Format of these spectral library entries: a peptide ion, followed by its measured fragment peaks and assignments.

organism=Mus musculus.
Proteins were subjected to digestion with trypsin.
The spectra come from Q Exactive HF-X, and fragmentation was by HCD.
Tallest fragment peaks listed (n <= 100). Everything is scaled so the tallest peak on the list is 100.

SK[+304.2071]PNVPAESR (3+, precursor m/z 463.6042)
110.073: 3%
112.088: 2% <immonium R-NH3>
115.088: 4%
116.072: 2%
125.072: 2%
136.077: 2%
141.104: 5% <int PA-CO>
158.094: 3% <y1-NH3>
167.083: 10%
169.099: 8% <int PA>
175.121: 12% <y1>
176.162: 1%
184.110: 12% <int PN-CO>
186.126: 4% <int NV-CO>
194.650: 6%
195.079: 2%
212.105: 79% <int PN>
214.121: 2% <int NV>
229.132: 3%
230.173: 5%
245.127: 3% <y2-NH3>
262.138: 1%
262.154: 28% <y2>
266.153: 10%
280.148: 11% <y5^2>
283.179: 5%
294.148: 2%
298.143: 7% <int PAE>
302.648: 1%
304.215: 1%
305.218: 29% <tag ion>
311.175: 10% <int PNV>
313.154: 1%
323.229: 1%
356.160: 2%
359.033: 1%
360.032: 2%
385.175: 3% <int PAES>
388.292: 20%
391.197: 4% <y3>
402.202: 2%
430.274: 3%
431.276: 10%
435.232: 1% <y8^2>
445.210: 1% <y4-NH3>
461.309: 24%
490.335: 1%
492.352: 5% <a2>
499.257: 2%
502.337: 4% <b2-H2O>
503.319: 8% <b2-NH3>
519.343: 2%
520.347: 51% <b2>
541.278: 3% <y5-H2O>
542.262: 9% <y5-NH3>
559.289: 100% <y5>
574.393: 3%
658.359: 14% <y6>
701.411: 1%
702.413: 2%
703.414: 5%
731.445: 5% <b4>
755.376: 3% <y7-NH3>
772.402: 14% <y7>
783.368: 1%
852.434: 1% <y8-NH3>
869.455: 9% <y8>
Estimated confidence: almost certain, 99%

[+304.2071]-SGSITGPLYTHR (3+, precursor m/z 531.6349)
110.073: 12% <immonium H>
112.088: 2% <immonium R-NH3>
113.072: 2%
116.072: 3%
136.077: 6% <immonium Y>
141.068: 2% <int TG-H2O>
141.104: 5%
155.083: 16% <int GP>
155.094: 2%
156.078: 2%
158.094: 4% <y1-NH3>
159.078: 2% <int TG>
169.099: 5%
171.078: 3%
173.130: 1%
175.121: 32% <y1>
183.151: 20% <int PL-CO>
195.090: 2%
197.130: 2%
211.146: 7% <int PL>
211.852: 2%
222.126: 1%
230.173: 11%
239.116: 6% <int TH>
240.173: 2%
245.653: 2%
248.196: 1%
252.148: 7%
252.661: 2%
256.131: 3% <int TGP>
268.166: 8% <int GPL>
278.127: 2%
281.172: 2%
295.154: 9% <y2-NH3>
302.195: 2%
303.204: 2%
305.218: 6% <tag ion>
312.181: 8% <y2>
341.222: 2%
346.574: 3%
353.197: 2%
364.256: 2% <a1>
366.718: 5%
374.212: 1% <int PLY>
375.723: 4%
376.255: 5%
381.231: 2%
388.291: 2%
392.251: 8% <b1>
393.720: 8% <y6^2>
396.203: 7% <y3-NH3>
402.180: 2% <int YTH>
413.229: 18% <y3>
422.232: 4% <y7^2>
431.263: 2% <b2-H2O>
447.294: 3%
449.272: 17% <b2>
451.325: 4%
470.830: 5%
504.318: 2%
506.293: 2%
508.310: 24% <a3>
508.347: 2%
516.261: 1%
518.295: 22% <b3-H2O>
518.852: 2%
519.357: 15%
535.300: 2%
536.305: 100% <b3>
554.876: 3%
558.285: 2% <y4-H2O>
559.266: 4% <y4-NH3>
561.337: 19%
576.295: 43% <y4>
603.402: 5%
604.380: 5%
605.399: 3%
621.395: 15% <a4>
631.378: 6% <b4-H2O>
632.375: 27%
649.390: 20% <b4>
672.352: 2% <y5-NH3>
689.379: 27% <y5>
731.445: 4%
732.429: 2% <b5-H2O>
742.404: 1%
750.439: 6% <b5>
769.408: 3% <y6-NH3>
786.434: 23% <y6>
789.449: 3% <b6-H2O>
800.468: 4%
807.461: 11% <b6>
826.432: 4% <y7-NH3>
843.455: 26% <y7>
879.580: 10%
882.581: 2%
900.476: 2%
927.482: 2% <y8-NH3>
944.504: 15% <y8>
1047.670: 3%
Estimated confidence: almost certain, 99%

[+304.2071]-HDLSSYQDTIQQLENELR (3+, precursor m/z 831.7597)
136.076: 60% <immonium Y>
158.093: 7% <y1-NH3>
175.119: 40% <y1>
181.097: 8%
187.144: 9%
197.129: 6%
207.643: 6%
217.082: 9% <int DT>
221.641: 13% <b1^2>
223.108: 11% <int SY-CO>
226.082: 6%
227.067: 6%
239.114: 6%
240.098: 9%
242.150: 9% <int IQ>
244.093: 22% <int QD>
251.103: 6% <int SY>
257.125: 10% <int QQ>
271.177: 7% <y2-NH3>
279.154: 66% <b2^2>
288.203: 43% <y2>
292.129: 15% <int YQ>
305.215: 5% <tag ion>
309.120: 5%
310.104: 6%
312.156: 5%
320.125: 4%
321.699: 25%
327.130: 18% <int QDT-H2O>
328.114: 7%
335.696: 45% <b3^2>
345.141: 8% <int QDT>
353.182: 7%
365.215: 5%
370.207: 42% <b4-H2O^2>
373.136: 5% <int ENE>
379.212: 38% <b4^2>
390.130: 5%
404.718: 47%
407.157: 9% <int YQD>
408.731: 5%
413.723: 65% <b5-H2O^2>
414.279: 8% <a1>
417.246: 10% <y3>
422.728: 29% <b5^2>
442.274: 35% <b1>
481.259: 12%
490.263: 18%
495.255: 21% <b6-H2O^2>
504.260: 6% <b6^2>
506.265: 12% <y8-H2O^2>
512.773: 19%
514.262: 9% <y4-NH3>
531.289: 43% <y4>
554.292: 6%
557.301: 76% <b2>
568.290: 23% <b7^2>
616.797: 7% <b8-H2O^2>
617.290: 10% <b8-NH3^2>
625.803: 44% <b8^2>
642.323: 7% <y5-H2O>
642.389: 8% <a3>
658.809: 9%
660.332: 47% <y5>
667.322: 39% <b9-H2O^2>
670.385: 48% <b3>
676.327: 16% <b9^2>
709.866: 5%
725.309: 5%
729.422: 5% <a4>
739.407: 13% <b4-H2O>
757.417: 40% <b4>
773.416: 57% <y6>
808.428: 7%
816.455: 7% <a5>
826.439: 35% <b5-H2O>
844.449: 35% <b5>
883.464: 12% <y7-H2O>
884.450: 18% <y7-NH3>
901.475: 62% <y7>
979.518: 15% <a6>
989.502: 22% <b6-H2O>
994.497: 10%
1007.513: 28% <b6>
1011.523: 16% <y8-H2O>
1012.509: 45% <y8-NH3>
1029.533: 100% <y8>
1107.580: 5% <a7>
1135.572: 13% <b7>
1142.618: 36% <y9>
1226.641: 5% <y10-NH3>
1243.666: 27% <y10>
1250.600: 11% <b8>
1333.636: 9% <b9-H2O>
1340.682: 5% <y11-H2O>
1341.672: 9% <y11-NH3>
1351.647: 6% <b9>
1358.693: 38% <y11>
1469.729: 10% <y12-NH3>
1486.751: 12% <y12>
Estimated confidence: almost certain, 99%

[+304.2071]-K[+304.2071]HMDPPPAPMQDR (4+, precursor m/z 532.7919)
110.072: 19% <immonium H>
112.088: 2% <immonium R-NH3>
115.088: 2%
116.072: 3%
136.077: 6%
141.103: 5% <int PA-CO>
153.103: 3%
158.093: 3% <y1-NH3>
167.119: 7% <int PP-CO>
169.098: 4% <int PA>
175.120: 27% <y1>
185.093: 2%
195.114: 6% <int PP>
196.062: 3%
201.107: 4% <int PM-CO>
229.102: 3% <int PM>
230.172: 2%
233.181: 2%
236.157: 1%
247.076: 2% <int MD>
266.152: 7% <int PPA>
282.866: 11%
290.148: 2% <y2>
291.865: 1%
292.199: 7% <b2^3>
305.216: 3% <tag ion>
323.228: 3%
323.654: 13% <y5^2>
335.210: 2%
335.879: 1% <b3^3>
355.266: 4%
357.161: 5% <int PMQ>
358.552: 1%
358.887: 2%
362.245: 2%
363.205: 6% <int PPPA>
366.126: 2%
368.221: 1%
368.763: 4%
369.264: 16% <b1^2>
373.888: 15%
374.222: 100% <b4^3>
383.169: 2%
384.136: 2% <int HMD>
384.154: 2%
388.291: 2%
397.241: 3%
401.180: 3% <y3-NH3>
406.573: 12% <b5^3>
407.700: 4% <y7^2>
418.207: 6% <y3>
423.297: 1%
423.797: 8%
437.293: 6%
437.795: 36% <b2^2>
440.291: 3%
446.308: 2%
451.326: 3%
456.227: 14% <y8^2>
468.283: 2%
472.189: 4% <int PMQD>
479.764: 2%
480.261: 5%
489.216: 2%
489.318: 2%
502.817: 1%
503.316: 5% <b3^2>
504.753: 3% <y9^2>
511.829: 5%
537.828: 2%
549.249: 11% <y4>
551.825: 3% <b4-H2O^2>
560.329: 10%
560.830: 78% <b4^2>
565.366: 2%
576.387: 2%
579.393: 1%
586.269: 3%
587.362: 2%
608.856: 2%
609.357: 11% <b5^2>
629.275: 7% <y5-NH3>
640.280: 2% <int PAPMQD>
646.302: 47% <y5>
700.312: 1% <y6-NH3>
713.447: 2%
717.337: 12% <y6>
717.862: 3%
737.335: 2%
737.524: 2% <b1>
754.359: 1%
797.365: 3% <y7-NH3>
814.392: 58% <y7>
894.421: 2% <y8-NH3>
911.446: 12% <y8>
958.521: 3%
959.515: 11%
962.523: 6%
1008.499: 14% <y9>
1120.651: 2% <b4>
Estimated confidence: almost certain, 99%